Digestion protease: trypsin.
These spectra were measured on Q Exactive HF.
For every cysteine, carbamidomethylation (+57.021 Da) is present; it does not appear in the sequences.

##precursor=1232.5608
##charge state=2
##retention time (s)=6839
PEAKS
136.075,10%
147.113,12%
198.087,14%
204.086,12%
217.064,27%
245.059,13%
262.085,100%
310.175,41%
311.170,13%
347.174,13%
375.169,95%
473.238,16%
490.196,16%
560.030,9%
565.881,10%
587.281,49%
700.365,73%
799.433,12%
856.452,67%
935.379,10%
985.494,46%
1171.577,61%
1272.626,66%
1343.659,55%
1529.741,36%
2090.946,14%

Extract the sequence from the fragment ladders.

The precursor is at m/z 1232.5608, its charge is 2+, and its neutral mass is 2463.107 Da.

We read the y series from the C-terminus, starting from water plus a proton (19.018):
y1 147.113: +128.095 = K
y2 310.175: +163.062 = Y
y3 473.238: +163.063 = Y
y4 587.281: +114.043 = N
y5 700.365: +113.084 = L/I
y6 799.433: +99.068 = V
y7 856.452: +57.019 = G
y8 985.494: +129.042 = E
y9 1171.577: +186.083 = W
y10 1272.626: +101.049 = T
y11 1343.659: +71.033 = A
y12 1529.741: +186.082 = W
Whole peptide (MH+) minus the last y ion: 934.37 = an open gap

b ladder, starting at 1.007 for a proton, read from the N-terminus:
b2 262.085: +261.078 = a gap (could be C(+57.02) + T, or M(+15.99) + N, in either order)
b3 375.169: +113.084 = L/I
b4 490.196: +115.027 = D
b? 935.379: +445.183 = an open gap

Sequence with mass gaps: <261.078>LD<445.183>WATWEGVLNYYK. Mass does not tell L from I, so L stands for either.

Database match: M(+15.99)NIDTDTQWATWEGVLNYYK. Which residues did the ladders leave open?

The gap of 261.078 is M(+15.99)N, calculated 261.078.
The gap of 445.183 is TDTQ, calculated 445.181.
Peptide mass: 2463.105 Da (calculated).

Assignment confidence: very high, 99%
Fragment annotation: 262.085 b2, 375.169 b3, 700.365 y5, 856.452 y7, 1272.626 y10, 1171.577 y9, 1343.659 y11, 587.281 y4, 985.494 y8, 310.175 y2, 1529.741 y12, 473.238 y3, 490.196 b4, 2090.946 b18-CH4SO, 198.087 b2-CH4SO, 347.174 a3, 311.170 b3-CH4SO, 245.059 b2-NH3, 147.113 y1, 799.433 y6, 136.075 imm. Y, 935.379 b8